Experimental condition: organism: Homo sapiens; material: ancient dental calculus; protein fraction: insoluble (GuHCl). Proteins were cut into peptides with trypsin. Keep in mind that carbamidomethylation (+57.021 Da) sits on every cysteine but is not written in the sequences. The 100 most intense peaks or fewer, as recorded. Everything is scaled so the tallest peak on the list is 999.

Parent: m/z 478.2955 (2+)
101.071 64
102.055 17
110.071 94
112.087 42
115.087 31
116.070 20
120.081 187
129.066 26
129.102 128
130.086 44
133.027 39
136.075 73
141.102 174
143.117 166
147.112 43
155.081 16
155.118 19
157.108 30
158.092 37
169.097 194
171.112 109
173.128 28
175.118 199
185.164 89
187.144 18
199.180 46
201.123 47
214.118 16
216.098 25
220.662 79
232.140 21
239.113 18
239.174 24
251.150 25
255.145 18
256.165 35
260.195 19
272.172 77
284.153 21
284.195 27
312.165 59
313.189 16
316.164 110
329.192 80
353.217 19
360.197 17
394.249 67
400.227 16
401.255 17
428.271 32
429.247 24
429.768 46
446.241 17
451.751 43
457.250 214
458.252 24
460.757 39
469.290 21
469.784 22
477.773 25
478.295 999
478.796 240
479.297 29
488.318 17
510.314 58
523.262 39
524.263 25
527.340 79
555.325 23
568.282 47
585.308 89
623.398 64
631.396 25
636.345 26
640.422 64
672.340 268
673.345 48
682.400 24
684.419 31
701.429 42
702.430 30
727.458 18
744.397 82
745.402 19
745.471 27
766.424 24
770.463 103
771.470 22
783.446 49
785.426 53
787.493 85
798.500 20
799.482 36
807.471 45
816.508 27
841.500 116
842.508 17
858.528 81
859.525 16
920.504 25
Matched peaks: 112.09 (Imm-R-NH3) | 120.08 (Imm-F) | 141.10 (a2) | 157.11 (y1-H2O) | 158.09 (y1-NH3) | 169.10 (b2) | 175.12 (y1) | 255.15 (y2-NH3) | 272.17 (y2) | 316.16 (b3) | 394.25 (y6²⁺) | 401.26 (a4) | 428.27 (y3) | 429.25 (b4) | 429.77 (y7²⁺) | 469.29 (prec-H2O²⁺) | 469.78 (prec-NH3²⁺) | 478.30 (prec²⁺) | 478.80 (prec²⁺ M+1) | 479.30 (prec²⁺ M+2) | 527.34 (y4) | 623.40 (y5-NH3) | 640.42 (y5) | 684.42 (b6) | 770.46 (y6-NH3) | 771.47 (y6-NH3 M+1) | 787.49 (y6) | 841.50 (y7-NH3) | 842.51 (y7-NH3 M+1) | 858.53 (y7) | 859.53 (y7 M+1)
Rank 1: PAFLVRPR (99%)
Mods: none
Molecular formula: C45H74N14O9
Precursor error: +0.1 ppm
Share of listed intensity explained: 50%
Cleavages seen: 7 of 7
Residues the ladder does not order: none